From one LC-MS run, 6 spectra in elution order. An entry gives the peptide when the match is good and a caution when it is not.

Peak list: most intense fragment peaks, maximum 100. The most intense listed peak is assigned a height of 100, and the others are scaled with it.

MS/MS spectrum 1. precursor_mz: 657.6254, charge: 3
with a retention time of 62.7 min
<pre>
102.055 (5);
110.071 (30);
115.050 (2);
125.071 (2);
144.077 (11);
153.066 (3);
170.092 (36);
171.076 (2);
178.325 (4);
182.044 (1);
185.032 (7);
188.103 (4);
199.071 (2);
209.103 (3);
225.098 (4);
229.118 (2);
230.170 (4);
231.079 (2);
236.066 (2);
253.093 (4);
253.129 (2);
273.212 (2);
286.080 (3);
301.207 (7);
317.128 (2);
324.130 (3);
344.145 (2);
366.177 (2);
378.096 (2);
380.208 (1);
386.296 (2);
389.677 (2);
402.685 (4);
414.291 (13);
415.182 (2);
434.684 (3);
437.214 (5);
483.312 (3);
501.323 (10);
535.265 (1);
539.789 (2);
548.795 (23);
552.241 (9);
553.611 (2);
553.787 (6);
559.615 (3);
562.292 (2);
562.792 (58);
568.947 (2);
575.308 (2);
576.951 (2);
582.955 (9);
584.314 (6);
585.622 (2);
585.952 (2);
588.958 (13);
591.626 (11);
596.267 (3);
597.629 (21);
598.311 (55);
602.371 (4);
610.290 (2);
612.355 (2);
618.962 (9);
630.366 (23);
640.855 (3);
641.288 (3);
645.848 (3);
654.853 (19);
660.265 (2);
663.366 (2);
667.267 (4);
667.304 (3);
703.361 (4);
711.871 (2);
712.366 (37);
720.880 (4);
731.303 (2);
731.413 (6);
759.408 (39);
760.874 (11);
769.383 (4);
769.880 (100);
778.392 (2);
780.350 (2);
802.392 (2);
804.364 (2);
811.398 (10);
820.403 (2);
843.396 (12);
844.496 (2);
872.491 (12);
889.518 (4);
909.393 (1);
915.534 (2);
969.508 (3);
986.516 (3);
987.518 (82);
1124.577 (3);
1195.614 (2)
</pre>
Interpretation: [+229.1629]-AISEELDHALNDM[+15.9949]T[+79.9663]S (95%)
PTMs: a TMT 6/10/11-plex tag on the N-terminus, oxidation on M13 and phosphorylation on T14
Theoretical neutral mass: 1969.8543 Da
Share of listed intensity explained: 51%
Backbone bonds with an ion: 12 of 14
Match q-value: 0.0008
Protein match: Tropomyosin alpha-1 chain (Tpm1, P58771)
Precursor neutral mass: 1969.854 Da
Explained peaks: 102.06 is E immonium | 110.07 is H immonium | 209.10 is HA internal | 225.10 is DH-28 internal | 229.12 is LD internal | 230.17 is intact tag | 253.09 is DH internal | 273.21 is a1 | 301.21 is b1 | 324.13 is DHA internal | 366.18 is LDH internal | 386.30 is a2 | 414.29 is b2 | 437.21 is LDHA internal | 483.31 is b3-18 | 501.32 is b3 | 553.79 is b8-18^2 | 562.79 is b8^2 | 598.31 is b9^2 | 602.37 is a4 | 612.36 is b4-18 | 630.37 is b4 | 645.85 is b10-18^2 | 654.85 is b10^2 | 703.36 is b11-17^2 | 711.87 is b11^2 | 731.41 is a5 | 759.41 is b5 | 760.87 is b12-17^2 | 769.38 is b12^2 | 844.50 is a6 | 872.49 is b6 | 969.51 is b7-18 | 987.52 is b7 | 1124.58 is b8 | 1195.61 is b9

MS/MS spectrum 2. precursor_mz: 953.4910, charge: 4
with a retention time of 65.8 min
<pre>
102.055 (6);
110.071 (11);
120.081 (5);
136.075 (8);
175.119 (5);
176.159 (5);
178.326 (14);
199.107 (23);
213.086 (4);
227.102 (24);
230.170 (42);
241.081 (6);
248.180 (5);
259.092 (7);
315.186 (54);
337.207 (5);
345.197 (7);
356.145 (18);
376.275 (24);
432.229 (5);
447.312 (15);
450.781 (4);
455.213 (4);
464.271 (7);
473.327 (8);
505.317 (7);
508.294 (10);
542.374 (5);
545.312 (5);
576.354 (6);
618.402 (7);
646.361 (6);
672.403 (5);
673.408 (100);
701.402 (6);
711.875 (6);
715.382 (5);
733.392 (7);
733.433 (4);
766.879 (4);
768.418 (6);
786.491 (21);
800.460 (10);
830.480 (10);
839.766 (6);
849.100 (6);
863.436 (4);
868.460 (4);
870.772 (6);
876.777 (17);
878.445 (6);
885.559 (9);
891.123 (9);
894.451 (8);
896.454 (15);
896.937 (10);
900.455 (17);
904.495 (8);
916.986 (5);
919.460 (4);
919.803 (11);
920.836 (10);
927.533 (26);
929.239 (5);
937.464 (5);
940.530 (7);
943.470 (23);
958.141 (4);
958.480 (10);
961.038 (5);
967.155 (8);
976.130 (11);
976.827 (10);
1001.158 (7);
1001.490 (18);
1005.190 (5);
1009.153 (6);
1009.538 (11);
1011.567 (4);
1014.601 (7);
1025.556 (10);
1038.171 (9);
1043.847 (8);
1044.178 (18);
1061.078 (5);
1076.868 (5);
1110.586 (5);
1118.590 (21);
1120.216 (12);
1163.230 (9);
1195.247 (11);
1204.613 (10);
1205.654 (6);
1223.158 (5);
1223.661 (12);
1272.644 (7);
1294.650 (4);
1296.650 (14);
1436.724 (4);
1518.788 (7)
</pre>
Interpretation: [+229.1629]-DSITSYLTGEPGK[+229.1629]IEAN[+0.9840]GNHT[+79.9663]AEVIPEAK[+229.1629] via the M+1 peak (85%)
PTMs: a TMT 6/10/11-plex tag on the N-terminus, a TMT 6/10/11-plex tag on K13, deamidation on N17, phosphorylation on T21 and a TMT 6/10/11-plex tag on K29
Theoretical neutral mass: 3808.9381 Da
Share of listed intensity explained: 38%
Backbone bonds with an ion: 22 of 28
Protein match: Ankyrin-3 (Ank3, G5E8K5)
Precursor neutral mass: 3809.935 Da (M+1 peak)
Explained peaks: 102.06 is E immonium | 110.07 is H immonium | 136.08 is Y immonium | 230.17 is intact tag | 337.21 is y4^2 | 345.20 is b1 | 376.28 is y1 | 432.23 is b2 | 447.31 is y2 | 545.31 is b3 | 576.35 is y3 | 646.36 is b4 | 673.41 is y4 | 715.38 is b5-18 | 733.39 is b5 | 786.49 is y5 | 868.46 is a6 | 878.45 is b6-18 | 885.56 is y6 | 896.45 is b6 | 904.50 is b13^2 | 961.04 is b14^2 | 1009.54 is b7 | 1014.60 is y7 | 1025.56 is b15^2 | 1061.08 is b16^2 | 1110.59 is b8 | 1118.59 is b17^2 | 1272.64 is b20^2 | 1296.65 is b10

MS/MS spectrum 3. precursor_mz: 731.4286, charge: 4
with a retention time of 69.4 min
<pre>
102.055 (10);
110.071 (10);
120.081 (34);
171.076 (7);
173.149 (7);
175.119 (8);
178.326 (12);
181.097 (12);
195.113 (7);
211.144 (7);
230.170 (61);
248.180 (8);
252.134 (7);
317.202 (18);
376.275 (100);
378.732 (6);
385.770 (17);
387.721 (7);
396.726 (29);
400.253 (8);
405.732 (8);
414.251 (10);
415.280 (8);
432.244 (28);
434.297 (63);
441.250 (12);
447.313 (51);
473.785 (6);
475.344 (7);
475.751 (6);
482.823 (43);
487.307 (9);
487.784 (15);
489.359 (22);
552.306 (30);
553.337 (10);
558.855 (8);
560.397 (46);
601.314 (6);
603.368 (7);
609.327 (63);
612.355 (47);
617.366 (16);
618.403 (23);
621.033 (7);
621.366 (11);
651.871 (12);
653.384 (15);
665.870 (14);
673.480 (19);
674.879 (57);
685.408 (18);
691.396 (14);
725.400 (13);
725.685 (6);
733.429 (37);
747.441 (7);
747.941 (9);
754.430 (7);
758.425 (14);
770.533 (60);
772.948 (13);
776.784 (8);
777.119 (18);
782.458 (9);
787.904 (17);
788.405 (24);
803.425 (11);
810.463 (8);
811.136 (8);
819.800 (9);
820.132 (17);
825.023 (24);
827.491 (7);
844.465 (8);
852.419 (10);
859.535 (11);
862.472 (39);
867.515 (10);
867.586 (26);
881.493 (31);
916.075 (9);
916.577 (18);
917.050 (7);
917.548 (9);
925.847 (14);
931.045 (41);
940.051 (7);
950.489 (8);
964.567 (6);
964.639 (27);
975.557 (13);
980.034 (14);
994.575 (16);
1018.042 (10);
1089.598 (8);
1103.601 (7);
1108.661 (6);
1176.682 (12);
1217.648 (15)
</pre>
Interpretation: [+229.1629]-SPPTPTALLS[+79.9663]PTK[+229.1629]EPPPLLAK[+229.1629] (98%)
PTMs: a TMT 6/10/11-plex tag on the N-terminus, phosphorylation on S10, a TMT 6/10/11-plex tag on K13 and a TMT 6/10/11-plex tag on K21
Theoretical neutral mass: 2921.6851 Da
Share of listed intensity explained: 46%
Backbone bonds with an ion: 14 of 20
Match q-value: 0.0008
Protein match: Palladin (Palld, Q9ET54)
Precursor neutral mass: 2921.685 Da
Explained peaks: 102.06 is E immonium | 230.17 is intact tag | 317.20 is b1 | 376.28 is y1 | 385.77 is y5^2 | 414.25 is b2 | 434.30 is y6^2 | 447.31 is y2 | 482.82 is y7^2 | 560.40 is y3 | 612.36 is b4 | 673.48 is y4 | 685.41 is PTK[+229.1629]E internal | 691.40 is b5-18 | 770.53 is y5 | 782.46 is a6 | 810.46 is b6 | 825.02 is y11^2 | 859.54 is y12-98^2 | 867.59 is y6 | 881.49 is b7 | 916.08 is y13-98^2 | 916.58 is y13-98^2 iso1 | 931.05 is b14-98^2 | 964.64 is y7 | 980.03 is b14^2 | 994.58 is b8 | 1176.68 is b10-98

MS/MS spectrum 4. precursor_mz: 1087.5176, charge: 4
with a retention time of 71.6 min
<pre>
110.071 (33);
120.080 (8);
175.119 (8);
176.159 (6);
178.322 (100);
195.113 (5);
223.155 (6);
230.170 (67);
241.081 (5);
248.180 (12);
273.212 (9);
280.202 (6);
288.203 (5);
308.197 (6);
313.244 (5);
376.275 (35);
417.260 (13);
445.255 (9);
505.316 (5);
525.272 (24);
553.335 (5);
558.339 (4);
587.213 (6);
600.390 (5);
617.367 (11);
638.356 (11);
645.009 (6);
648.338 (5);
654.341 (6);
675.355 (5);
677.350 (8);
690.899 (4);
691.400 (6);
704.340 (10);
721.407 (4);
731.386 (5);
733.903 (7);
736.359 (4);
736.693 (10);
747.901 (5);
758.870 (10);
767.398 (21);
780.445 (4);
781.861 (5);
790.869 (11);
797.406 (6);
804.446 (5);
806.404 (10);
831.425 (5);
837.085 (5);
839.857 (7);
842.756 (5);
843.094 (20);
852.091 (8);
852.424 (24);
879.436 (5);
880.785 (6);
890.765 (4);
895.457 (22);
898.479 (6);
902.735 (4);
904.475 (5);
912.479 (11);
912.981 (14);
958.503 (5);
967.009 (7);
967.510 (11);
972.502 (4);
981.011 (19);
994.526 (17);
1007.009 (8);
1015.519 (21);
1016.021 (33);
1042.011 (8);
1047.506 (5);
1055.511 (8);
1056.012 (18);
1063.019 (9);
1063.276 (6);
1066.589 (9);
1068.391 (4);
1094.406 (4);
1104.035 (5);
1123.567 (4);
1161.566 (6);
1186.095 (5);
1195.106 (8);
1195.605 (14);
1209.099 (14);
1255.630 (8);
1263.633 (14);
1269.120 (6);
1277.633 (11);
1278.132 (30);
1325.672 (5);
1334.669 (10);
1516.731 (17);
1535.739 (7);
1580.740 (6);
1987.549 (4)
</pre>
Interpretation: [+229.1629]-RESEK[+229.1629]ENYLSEHC[+45.9877]PPLHIPGSM[+15.9949]S[+79.9663]EVQELC[+45.9877]K[+229.1629] via the M+2 peak (50%); [+229.1629]-RESEK[+229.1629]ENYLSEHC[+45.9877]PPLHIPGS[+79.9663]M[+15.9949]SEVQELC[+45.9877]K[+229.1629] via the M+2 peak (35%); [+229.1629]-RESEK[+229.1629]ENYLSEHC[+45.9877]PPLHIP[+15.9949]GS[+79.9663]MSEVQELC[+45.9877]K[+229.1629] via the M+2 peak (15%)
The site of the modification is ambiguous.
Protein match: Troponin I, fast skeletal muscle (Tnni2, P13412)
Precursor neutral mass: 4346.041 Da (M+2 peak)
Explained peaks (first sequence): 110.07 is H immonium | 230.17 is intact tag | 308.20 is PPL internal | 376.28 is y1 | 445.26 is PPLH internal | 525.27 is y2 | 558.34 is PPLHI internal | 638.36 is y3 | 654.34 is b12^3 | 731.39 is b4 | 736.36 is b14^3 | 736.69 is b14^3 iso1 | 747.90 is b8^2 | 767.40 is y4 | 790.87 is y12-98^2 | 804.45 is b9^2 | 806.40 is b16^3 | 839.86 is y12^2 | 852.09 is b17^3 | 852.42 is b17^3 iso1 | 895.46 is y5 | 912.48 is b11^2 | 912.98 is b11^2 iso1 | 972.50 is b12-17^2 | 981.01 is b12^2 | 994.53 is y6 | 1055.51 is b13^2 | 1056.01 is b13^2 iso1 | 1104.04 is b14^2 | 1123.57 is y7 | 1209.10 is b16^2 | 1269.12 is b17-17^2 | 1277.63 is b17^2 | 1278.13 is b17^2 iso1 | 1325.67 is b18-17^2 | 1580.74 is y12-98

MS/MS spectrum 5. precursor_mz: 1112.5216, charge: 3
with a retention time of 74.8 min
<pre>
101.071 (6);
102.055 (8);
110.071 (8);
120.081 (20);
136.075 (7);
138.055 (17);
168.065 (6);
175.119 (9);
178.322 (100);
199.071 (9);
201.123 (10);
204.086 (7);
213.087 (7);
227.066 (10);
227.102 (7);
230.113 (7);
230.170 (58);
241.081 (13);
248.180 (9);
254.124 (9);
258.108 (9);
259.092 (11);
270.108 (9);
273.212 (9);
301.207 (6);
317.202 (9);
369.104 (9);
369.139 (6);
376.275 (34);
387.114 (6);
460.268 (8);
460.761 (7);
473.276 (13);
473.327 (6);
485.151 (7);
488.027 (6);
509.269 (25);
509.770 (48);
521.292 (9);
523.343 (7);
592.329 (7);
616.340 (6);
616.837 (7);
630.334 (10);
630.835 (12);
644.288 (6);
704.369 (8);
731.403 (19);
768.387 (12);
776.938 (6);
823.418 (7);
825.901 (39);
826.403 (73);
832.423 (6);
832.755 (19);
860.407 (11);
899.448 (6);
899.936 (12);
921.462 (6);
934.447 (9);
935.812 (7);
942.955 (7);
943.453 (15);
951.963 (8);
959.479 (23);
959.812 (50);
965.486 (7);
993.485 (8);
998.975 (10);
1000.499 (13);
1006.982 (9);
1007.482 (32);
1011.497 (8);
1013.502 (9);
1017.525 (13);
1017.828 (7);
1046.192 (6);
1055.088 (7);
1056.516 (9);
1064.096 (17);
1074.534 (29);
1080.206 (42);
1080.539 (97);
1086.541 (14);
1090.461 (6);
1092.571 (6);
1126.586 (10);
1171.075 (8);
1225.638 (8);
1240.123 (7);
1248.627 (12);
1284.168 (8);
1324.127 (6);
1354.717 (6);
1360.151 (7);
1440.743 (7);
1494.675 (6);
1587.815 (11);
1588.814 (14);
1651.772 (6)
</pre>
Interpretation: [+229.1629]-SGFARPGDLEFEDFSQVINRVPSDS[+79.9663]SLG (35%); [+229.1629]-SGFARPGDLEFEDFSQVINRVPS[+79.9663]DSSLG (25%); [+229.1629]-SGFARPGDLEFEDFSQVINRVPSDSS[+79.9663]LG (25%)
The site of the modification is ambiguous.
Protein match: Cdc42-interacting protein 4 (Trip10, Q8CJ53)
Precursor neutral mass: 3334.543 Da
Explained peaks (first sequence): 101.07 is Q immonium | 102.06 is E immonium | 120.08 is F immonium | 230.17 is intact tag | 317.20 is b1 | 509.27 is b8^2 | 521.29 is b3 | 592.33 is b4 | 630.33 is b10^2 | 630.84 is b10^2 iso1 | 644.29 is y7-98 | 731.40 is b5-17 | 768.39 is b12^2 | 825.90 is b13^2 | 826.40 is b13^2 iso1 | 934.45 is b15-17^2 | 942.96 is b15^2 | 943.45 is b15^2 iso1 | 1000.50 is b8-17 | 1006.98 is b16^2 | 1013.50 is y10-98 | 1017.53 is b8 | 1056.52 is b17^2 | 1126.59 is y11-98 | 1440.74 is y14-98 | 1587.82 is y15-98 | 1588.81 is y15-98 iso1

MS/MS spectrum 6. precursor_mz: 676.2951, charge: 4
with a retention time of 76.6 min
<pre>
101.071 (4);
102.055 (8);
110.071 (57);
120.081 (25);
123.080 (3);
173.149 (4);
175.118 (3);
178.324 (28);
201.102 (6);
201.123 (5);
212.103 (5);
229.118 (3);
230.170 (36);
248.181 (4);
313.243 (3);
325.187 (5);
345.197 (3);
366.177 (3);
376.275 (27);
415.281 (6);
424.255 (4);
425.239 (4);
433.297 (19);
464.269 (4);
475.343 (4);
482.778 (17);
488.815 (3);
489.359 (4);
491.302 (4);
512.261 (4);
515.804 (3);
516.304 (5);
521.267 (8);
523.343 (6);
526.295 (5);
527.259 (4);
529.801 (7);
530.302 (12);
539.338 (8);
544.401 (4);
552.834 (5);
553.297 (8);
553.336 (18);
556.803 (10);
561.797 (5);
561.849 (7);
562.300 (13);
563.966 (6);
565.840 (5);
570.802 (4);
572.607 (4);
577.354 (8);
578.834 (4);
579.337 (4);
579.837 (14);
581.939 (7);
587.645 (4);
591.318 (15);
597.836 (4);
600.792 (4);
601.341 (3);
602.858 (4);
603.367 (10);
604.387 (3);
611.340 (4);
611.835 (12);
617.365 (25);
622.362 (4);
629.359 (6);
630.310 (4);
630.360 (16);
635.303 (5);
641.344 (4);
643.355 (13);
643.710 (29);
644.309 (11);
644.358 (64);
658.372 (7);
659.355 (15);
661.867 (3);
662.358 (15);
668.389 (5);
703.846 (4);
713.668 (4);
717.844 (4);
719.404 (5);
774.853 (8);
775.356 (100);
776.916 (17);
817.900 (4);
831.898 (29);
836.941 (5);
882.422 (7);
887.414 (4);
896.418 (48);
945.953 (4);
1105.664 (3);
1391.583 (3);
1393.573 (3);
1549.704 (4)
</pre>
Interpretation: [+229.1629]-DK[+229.1629]FDSC[+45.9877]SFDLEVHES[+79.9663]TGTT (40%); [+229.1629]-DK[+229.1629]FDSC[+45.9877]SFDLEVHEST[+79.9663]GTT (30%); [+229.1629]-DK[+229.1629]FDSC[+45.9877]SFDLEVHESTGT[+79.9663]T (20%); [+229.1629]-DK[+229.1629]FDSC[+45.9877]SFDLEVHESTGTT[+79.9663] (5%)
The site of the modification is ambiguous.
Protein match: Myosin-binding protein C, slow-type (Mybpc1, A0A571BEN1)
Precursor neutral mass: 2701.151 Da
Explained peaks (first sequence): 102.06 is y1-18 | 110.07 is H immonium | 120.08 is F immonium | 230.17 is intact tag | 345.20 is b1 | 366.18 is EVH internal | 482.78 is b4^2 | 526.30 is b5^2 | 600.79 is b6^2 | 635.30 is b7-18^2 | 644.31 is b7^2 | 717.84 is b8^2 | 775.36 is b9^2 | 831.90 is b10^2 | 887.41 is b11-18^2 | 896.42 is b11^2 | 945.95 is b12^2 | 1549.70 is b9

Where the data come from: The specimen is from Mus musculus. Recorded for this sample: strain: C57BL/6J; material: quadriceps muscle; extract: TiO2 phosphopeptide enrichment (acetyl-lysine flow-through); sex: female; mixed groups: young, aged, aged + Corylin, pooled reference. The protease used was trypsin. The experiment used Orbitrap Fusion Lumos as its mass spectrometer.